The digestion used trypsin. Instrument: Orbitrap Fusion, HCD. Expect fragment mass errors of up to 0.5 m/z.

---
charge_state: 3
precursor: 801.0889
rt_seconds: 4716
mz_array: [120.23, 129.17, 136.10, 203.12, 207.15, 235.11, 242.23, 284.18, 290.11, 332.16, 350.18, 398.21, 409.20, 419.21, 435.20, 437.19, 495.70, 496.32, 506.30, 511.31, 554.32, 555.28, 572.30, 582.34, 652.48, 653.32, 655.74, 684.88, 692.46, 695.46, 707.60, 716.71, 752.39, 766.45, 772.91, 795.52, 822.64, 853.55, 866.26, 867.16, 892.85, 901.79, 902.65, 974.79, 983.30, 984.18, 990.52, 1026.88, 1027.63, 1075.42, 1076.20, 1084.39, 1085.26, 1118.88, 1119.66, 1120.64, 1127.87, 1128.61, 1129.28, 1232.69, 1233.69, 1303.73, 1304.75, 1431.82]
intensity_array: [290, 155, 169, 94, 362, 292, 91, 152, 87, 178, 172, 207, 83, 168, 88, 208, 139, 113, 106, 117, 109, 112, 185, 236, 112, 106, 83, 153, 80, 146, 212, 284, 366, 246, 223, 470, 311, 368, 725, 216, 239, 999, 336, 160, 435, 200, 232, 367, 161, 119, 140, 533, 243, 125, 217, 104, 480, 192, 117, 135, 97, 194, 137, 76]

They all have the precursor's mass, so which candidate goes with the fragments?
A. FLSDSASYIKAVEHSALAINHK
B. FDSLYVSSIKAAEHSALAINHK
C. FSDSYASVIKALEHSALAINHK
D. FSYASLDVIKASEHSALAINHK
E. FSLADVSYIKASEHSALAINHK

Candidate C. Matched b and y ions: 13 for A, 15 for B, 26 for C, 14 for D and 15 for E.

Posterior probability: 0.99
Matched peaks:
| m/z | ion |
|---|---|
| 129.17 | y1-H2O |
| 136.10 | imm(Y) |
| 207.15 | a2 |
| 235.11 | b2 |
| 284.18 | y2 |
| 332.16 | b3-H2O |
| 350.18 | b3 |
| 398.21 | y3 |
| 409.20 | a4 |
| 419.21 | b4-H2O |
| 437.19 | b4 |
| 511.31 | y4 |
| 582.34 | y5 |
| 652.48 | y12++ |
| 655.74 | y18+++ |
| 684.88 | y19+++ |
| 695.46 | y6 |
| 707.60 | y13-H2O++ |
| 716.71 | y13++ |
| 752.39 | y21+++ or b21+++ |
| 766.45 | y7 |
| 772.91 | y14++ |
| 822.64 | y15++ |
| 853.55 | y8 |
| 866.26 | y16++ |
| 901.79 | y17++ |
| 983.30 | y18++ |
| 990.52 | y9 |
| 1026.88 | y19++ |
| 1084.39 | y20++ |
| 1119.66 | y10 |
| 1120.64 | y10 isotope |
| 1127.87 | y21++ |
| 1232.69 | y11 |
| 1233.69 | y11 isotope |
| 1303.73 | y12 |
| 1304.75 | y12 isotope |
| 1431.82 | y13 |